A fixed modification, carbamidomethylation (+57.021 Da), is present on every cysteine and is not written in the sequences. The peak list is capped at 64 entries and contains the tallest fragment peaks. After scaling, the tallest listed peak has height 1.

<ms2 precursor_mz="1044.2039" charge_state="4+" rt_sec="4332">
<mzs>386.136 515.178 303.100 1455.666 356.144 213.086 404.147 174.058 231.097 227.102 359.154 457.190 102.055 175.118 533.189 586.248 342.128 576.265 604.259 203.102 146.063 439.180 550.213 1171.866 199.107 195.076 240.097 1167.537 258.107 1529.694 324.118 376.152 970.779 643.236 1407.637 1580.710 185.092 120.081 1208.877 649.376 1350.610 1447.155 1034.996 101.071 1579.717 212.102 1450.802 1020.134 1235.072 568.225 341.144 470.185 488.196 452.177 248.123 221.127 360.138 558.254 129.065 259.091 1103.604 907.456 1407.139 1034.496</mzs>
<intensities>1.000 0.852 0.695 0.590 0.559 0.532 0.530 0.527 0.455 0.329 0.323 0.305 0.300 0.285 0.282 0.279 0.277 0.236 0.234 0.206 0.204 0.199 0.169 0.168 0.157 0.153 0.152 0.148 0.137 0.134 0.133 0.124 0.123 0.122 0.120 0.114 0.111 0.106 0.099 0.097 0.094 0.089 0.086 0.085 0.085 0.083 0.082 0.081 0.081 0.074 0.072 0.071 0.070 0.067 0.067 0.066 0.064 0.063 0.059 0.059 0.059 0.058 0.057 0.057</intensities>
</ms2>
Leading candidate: (ac)-METEQPEETFPNTETNGEFGKRPAEDMEEEQAFKR
Probability correct: 90%
Other candidates: -
Modified residues: acetylation on the N-terminus
Chemical formula: C176H265N47O67S2
Precursor error: -8.4 ppm
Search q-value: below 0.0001
Taxon: Homo sapiens
Measured neutral mass: 4172.786 Da
Peak identities: {"386.136": "b3-H2O", "515.178": "b4-H2O", "303.100": "b2", "1455.666": "y25^2+", "356.144": "internal PEE", "213.086": "internal ET-H2O", "404.147": "b3", "174.058": "b1", "231.097": "internal ET", "227.102": "internal PE", "359.154": "internal TEQ", "457.190": "internal PEET", "102.055": "immonium E", "175.118": "y1", "533.189": "b4", "342.128": "internal ETE-H2O", "604.259": "internal PEETF", "203.102": "internal ET-CO", "146.063": "a1", "1171.866": "y30^3+", "199.107": "internal PE-CO", "240.097": "internal EQ-H2O", "1167.537": "y9", "258.107": "internal EQ", "376.152": "a3", "970.779": "y25^3+", "643.236": "b5-H2O", "1407.637": "y24^2+ iso1", "120.081": "immonium F", "649.376": "y5", "1447.155": "y25-NH3^2+", "1034.996": "y17^2+ iso1", "101.071": "immonium Q", "212.102": "internal PN", "1235.072": "y21^2+", "341.144": "internal TEQ-H2O", "488.196": "internal ETEQ", "360.138": "internal ETE", "259.091": "internal EE", "907.456": "y7", "1407.139": "y24^2+", "1034.496": "y17^2+"}

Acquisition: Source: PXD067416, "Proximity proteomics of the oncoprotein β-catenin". The specimen is from Homo sapiens. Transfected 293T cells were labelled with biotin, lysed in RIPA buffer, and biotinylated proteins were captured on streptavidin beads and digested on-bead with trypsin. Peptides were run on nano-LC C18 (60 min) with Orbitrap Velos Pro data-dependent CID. Experimental condition: strain: HEK293T; material: cells, streptavidin pull-down of biotinylated proteins; treatment: biotin; dose: 500 µM biotin; time: 3 h biotin labelling; medium: DMEM with 10% fetal bovine serum. Protein cleavage by trypsin. Setup: LTQ Orbitrap Velos, HCD.